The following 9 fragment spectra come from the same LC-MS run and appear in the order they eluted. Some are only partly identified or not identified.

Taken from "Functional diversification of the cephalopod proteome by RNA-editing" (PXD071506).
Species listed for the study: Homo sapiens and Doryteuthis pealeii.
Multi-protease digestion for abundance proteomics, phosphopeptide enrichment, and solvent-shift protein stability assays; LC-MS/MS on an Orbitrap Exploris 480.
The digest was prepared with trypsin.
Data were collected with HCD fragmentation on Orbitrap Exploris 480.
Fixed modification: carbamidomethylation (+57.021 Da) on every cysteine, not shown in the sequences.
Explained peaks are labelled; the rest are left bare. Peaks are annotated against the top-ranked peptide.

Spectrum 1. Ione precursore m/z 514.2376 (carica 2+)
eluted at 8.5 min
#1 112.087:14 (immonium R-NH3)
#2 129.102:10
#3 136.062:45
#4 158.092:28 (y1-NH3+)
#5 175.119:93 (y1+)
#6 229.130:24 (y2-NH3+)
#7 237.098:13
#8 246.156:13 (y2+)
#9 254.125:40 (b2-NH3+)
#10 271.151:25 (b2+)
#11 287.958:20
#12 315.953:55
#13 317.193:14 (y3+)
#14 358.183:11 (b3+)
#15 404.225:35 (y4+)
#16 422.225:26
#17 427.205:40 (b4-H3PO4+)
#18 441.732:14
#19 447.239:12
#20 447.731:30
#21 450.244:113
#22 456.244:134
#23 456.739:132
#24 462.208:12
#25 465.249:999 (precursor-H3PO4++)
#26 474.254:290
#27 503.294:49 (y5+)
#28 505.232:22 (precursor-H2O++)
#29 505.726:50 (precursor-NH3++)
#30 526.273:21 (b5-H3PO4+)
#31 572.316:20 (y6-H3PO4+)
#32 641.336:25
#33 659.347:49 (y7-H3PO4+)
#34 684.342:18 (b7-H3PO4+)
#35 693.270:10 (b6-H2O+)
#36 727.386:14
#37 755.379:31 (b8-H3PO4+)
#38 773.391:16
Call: NRSS(+79.97)VSAAR
Est. probability: 95%

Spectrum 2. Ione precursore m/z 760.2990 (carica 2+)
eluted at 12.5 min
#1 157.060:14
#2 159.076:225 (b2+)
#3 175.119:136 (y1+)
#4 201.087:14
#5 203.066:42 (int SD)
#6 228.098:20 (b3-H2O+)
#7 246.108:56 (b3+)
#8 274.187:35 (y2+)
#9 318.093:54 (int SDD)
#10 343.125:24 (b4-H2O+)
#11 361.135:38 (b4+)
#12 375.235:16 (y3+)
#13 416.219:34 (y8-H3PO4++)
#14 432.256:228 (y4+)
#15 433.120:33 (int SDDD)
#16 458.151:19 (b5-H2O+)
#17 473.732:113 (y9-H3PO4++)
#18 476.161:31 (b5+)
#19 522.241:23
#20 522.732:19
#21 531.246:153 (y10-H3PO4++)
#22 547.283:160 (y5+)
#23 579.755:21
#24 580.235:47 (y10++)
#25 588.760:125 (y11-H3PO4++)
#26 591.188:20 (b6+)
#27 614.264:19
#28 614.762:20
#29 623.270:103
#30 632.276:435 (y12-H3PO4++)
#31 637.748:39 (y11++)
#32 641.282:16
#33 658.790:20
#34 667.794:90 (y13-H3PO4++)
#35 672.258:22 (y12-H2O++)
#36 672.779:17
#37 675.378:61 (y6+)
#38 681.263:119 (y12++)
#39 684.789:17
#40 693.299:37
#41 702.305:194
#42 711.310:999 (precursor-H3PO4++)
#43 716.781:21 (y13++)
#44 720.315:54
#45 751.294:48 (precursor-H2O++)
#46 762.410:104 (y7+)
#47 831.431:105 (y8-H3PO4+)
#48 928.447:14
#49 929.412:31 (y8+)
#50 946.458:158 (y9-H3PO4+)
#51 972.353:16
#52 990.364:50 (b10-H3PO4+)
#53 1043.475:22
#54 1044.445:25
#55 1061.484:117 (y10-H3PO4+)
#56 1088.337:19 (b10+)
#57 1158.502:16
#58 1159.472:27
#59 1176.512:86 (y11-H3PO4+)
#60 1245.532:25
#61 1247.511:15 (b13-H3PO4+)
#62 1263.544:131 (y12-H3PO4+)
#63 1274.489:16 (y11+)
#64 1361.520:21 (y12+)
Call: SASDDDS(+79.97)SKDGTVR
Est. probability: 98%

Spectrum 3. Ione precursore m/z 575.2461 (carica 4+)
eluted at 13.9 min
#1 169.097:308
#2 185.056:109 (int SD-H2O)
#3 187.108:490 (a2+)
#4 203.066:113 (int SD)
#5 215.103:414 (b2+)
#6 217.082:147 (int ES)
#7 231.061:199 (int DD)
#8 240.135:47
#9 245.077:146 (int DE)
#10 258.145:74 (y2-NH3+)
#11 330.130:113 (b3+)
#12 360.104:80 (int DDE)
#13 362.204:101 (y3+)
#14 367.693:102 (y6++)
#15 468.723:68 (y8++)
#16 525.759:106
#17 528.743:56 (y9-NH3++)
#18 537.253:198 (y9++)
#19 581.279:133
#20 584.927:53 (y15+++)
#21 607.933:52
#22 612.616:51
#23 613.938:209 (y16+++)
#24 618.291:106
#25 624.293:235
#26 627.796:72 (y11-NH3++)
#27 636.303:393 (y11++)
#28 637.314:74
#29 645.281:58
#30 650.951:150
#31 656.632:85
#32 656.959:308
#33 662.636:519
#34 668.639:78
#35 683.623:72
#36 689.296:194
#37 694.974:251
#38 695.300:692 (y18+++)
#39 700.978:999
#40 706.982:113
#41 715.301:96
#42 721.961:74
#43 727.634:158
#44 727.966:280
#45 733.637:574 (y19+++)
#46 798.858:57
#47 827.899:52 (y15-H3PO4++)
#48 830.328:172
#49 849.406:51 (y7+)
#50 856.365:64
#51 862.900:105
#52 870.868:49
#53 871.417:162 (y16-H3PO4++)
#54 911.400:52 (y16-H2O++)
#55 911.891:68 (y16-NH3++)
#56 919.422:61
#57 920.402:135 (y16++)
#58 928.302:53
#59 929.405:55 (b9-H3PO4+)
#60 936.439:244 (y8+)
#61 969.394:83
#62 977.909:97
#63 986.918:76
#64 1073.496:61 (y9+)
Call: VDDESSARS(+79.97)PTHSDRSESQK
Est. probability: 80%
Runners-up: VDDESS(+79.97)ARSPTHSDRSESQK, probability 15%

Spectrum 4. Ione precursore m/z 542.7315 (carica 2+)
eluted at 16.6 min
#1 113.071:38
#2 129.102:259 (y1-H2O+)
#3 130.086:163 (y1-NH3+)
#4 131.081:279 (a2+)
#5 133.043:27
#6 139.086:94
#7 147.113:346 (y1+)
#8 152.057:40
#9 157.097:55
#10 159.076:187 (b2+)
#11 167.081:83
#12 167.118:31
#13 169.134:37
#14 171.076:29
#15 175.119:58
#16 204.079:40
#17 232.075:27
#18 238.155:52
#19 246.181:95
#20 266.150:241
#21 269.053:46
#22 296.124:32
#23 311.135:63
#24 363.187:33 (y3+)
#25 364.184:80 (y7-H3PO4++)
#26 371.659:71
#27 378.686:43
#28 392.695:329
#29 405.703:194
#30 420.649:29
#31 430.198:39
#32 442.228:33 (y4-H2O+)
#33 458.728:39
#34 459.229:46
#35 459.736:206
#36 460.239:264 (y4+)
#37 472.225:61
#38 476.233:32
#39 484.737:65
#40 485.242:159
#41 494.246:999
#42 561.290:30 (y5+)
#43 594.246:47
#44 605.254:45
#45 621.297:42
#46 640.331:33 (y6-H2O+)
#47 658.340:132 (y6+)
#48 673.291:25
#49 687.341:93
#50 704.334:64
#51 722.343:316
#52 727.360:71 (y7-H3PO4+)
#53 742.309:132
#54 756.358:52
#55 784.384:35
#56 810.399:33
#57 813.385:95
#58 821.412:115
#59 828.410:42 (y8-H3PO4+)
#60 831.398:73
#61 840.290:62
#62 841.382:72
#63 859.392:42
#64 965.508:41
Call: SATS(+79.97)PTPSEK
Est. probability: 99%

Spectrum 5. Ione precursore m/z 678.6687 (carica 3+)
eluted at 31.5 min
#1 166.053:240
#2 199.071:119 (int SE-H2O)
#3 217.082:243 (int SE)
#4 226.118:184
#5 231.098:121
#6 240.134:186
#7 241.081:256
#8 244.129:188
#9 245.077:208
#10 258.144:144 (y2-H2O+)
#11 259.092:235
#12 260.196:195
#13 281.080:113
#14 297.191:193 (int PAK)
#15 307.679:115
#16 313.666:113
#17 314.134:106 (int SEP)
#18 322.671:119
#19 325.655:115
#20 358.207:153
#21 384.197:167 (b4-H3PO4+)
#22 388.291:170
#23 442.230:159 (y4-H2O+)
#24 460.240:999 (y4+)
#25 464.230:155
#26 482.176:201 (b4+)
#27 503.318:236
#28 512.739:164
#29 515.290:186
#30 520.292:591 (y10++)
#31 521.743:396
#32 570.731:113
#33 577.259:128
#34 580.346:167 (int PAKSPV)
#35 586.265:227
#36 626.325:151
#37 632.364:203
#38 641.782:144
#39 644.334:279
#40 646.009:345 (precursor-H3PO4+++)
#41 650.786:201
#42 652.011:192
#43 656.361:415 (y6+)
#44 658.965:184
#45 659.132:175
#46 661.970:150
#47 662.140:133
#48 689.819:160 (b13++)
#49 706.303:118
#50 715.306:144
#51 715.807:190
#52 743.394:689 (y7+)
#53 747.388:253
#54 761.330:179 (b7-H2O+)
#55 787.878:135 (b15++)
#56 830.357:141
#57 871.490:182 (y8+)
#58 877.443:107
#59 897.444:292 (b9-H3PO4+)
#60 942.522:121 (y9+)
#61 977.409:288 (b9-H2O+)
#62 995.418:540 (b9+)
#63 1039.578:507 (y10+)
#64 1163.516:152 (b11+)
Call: SARS(+79.97)PVTSEPAKSPVPSEK
Est. probability: 65%
Runners-up: S(+79.97)ARSPVTSEPAKSPVPSEK, probability 25%

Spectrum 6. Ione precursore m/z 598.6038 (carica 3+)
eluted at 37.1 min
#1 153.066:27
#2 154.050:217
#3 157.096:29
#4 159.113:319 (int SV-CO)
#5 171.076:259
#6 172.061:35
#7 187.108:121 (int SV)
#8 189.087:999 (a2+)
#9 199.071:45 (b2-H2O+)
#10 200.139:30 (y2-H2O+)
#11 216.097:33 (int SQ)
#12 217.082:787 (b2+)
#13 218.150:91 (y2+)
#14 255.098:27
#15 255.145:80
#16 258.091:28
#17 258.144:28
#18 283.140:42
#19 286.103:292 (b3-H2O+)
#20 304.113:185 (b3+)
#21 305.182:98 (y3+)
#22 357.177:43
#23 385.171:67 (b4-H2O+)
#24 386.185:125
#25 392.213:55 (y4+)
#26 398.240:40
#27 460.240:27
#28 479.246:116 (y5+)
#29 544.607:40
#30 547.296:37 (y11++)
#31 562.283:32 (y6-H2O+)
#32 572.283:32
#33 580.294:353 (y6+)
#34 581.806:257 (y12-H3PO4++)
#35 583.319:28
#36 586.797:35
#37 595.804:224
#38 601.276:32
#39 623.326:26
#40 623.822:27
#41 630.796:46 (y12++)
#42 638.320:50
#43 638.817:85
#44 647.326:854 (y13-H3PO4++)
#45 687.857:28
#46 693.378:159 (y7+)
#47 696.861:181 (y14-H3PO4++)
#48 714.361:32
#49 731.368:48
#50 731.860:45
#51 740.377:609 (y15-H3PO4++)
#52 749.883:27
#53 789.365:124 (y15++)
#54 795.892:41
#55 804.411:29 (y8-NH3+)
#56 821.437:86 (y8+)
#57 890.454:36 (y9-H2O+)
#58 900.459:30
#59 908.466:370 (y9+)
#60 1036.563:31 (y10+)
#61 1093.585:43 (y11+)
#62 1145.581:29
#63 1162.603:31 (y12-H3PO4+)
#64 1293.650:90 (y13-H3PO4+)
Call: SESVMS(+79.97)GKSQITSSSAK
Est. probability: 99%

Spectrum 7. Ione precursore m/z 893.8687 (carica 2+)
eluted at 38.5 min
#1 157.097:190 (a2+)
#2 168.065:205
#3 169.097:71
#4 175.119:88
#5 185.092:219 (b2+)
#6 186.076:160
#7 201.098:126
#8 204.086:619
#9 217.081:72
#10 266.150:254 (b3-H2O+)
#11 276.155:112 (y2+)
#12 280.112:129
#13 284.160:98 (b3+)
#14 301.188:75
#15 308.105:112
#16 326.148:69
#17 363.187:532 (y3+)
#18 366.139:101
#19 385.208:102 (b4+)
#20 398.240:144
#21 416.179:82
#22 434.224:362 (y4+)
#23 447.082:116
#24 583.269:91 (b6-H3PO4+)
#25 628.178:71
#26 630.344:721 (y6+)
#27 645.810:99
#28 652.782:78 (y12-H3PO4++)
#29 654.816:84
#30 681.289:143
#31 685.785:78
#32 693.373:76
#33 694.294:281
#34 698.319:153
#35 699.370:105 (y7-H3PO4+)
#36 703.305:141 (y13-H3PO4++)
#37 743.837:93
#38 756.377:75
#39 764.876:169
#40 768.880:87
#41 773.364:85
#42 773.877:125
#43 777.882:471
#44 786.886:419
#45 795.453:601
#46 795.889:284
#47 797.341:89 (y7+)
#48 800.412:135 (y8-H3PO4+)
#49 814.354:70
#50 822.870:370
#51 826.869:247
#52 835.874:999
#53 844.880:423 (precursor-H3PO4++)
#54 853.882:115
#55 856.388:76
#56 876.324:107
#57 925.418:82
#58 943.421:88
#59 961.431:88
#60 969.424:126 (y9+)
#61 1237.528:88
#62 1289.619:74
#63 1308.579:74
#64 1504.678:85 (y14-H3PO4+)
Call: SPVTS(+79.97)EHATS(+79.97)PVASEK
Est. probability: 95%

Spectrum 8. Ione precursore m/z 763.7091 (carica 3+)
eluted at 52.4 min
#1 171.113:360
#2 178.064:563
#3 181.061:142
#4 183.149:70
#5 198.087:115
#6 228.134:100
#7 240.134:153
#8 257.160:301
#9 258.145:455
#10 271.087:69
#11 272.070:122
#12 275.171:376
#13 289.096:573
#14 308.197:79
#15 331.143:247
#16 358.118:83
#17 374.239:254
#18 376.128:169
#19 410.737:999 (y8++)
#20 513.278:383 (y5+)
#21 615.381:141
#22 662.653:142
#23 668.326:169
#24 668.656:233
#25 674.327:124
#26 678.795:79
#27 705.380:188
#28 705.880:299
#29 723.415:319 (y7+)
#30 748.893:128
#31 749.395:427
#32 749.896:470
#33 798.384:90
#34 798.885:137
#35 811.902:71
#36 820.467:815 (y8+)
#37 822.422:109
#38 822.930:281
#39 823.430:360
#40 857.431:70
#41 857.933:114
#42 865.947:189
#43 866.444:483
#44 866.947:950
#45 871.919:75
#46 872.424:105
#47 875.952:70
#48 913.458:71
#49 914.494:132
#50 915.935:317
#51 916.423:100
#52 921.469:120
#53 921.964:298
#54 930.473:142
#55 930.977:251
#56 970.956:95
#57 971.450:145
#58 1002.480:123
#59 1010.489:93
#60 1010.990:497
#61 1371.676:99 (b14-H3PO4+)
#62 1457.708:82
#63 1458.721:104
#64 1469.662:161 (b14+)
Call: KTS(+79.97)PTKATSDDSGLPPIPGSPR
Est. probability: 30%
Runners-up: KT(+79.97)SPTKATSDDSGLPPIPGSPR, probability 10%; KTSPTKATSDDS(+79.97)GLPPIPGSPR, probability 5%; KTSPTKATS(+79.97)DDSGLPPIPGSPR, probability 5%; other, probability 50%

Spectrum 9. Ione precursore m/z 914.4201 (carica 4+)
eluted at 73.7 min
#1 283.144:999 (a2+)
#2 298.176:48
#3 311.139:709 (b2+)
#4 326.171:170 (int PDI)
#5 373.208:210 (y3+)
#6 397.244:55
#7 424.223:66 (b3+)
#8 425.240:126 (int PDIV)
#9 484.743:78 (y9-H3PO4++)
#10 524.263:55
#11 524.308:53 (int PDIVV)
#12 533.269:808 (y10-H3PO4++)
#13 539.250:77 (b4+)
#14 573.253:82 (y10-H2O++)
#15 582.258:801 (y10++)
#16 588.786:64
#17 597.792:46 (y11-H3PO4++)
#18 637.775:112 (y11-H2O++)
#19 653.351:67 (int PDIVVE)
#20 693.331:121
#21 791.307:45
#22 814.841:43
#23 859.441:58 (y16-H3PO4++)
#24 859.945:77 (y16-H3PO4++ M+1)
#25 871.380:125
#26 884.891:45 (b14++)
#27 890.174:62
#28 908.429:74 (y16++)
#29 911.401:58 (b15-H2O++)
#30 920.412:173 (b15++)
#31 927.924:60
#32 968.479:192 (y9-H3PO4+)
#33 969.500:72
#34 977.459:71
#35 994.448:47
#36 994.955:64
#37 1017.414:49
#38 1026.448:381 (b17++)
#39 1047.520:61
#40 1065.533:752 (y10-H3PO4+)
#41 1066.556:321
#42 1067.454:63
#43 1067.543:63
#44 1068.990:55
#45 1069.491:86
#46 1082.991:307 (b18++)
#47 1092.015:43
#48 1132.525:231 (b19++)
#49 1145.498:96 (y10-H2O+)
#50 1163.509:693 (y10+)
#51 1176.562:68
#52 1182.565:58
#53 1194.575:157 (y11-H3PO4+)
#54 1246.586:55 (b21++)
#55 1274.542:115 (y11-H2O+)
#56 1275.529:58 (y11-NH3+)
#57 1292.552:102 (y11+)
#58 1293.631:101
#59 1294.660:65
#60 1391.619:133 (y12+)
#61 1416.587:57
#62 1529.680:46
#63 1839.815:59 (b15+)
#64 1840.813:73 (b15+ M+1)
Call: FYIDESEEKEHLM(+15.99)TAPDIVVEPPSERGS(+79.97)PEK
Est. probability: 75%
Runners-up: FYIDESEEKEHLM(+15.99)TAPDIVVEPPS(+79.97)ERGSPEK, probability 10%; other, probability 15%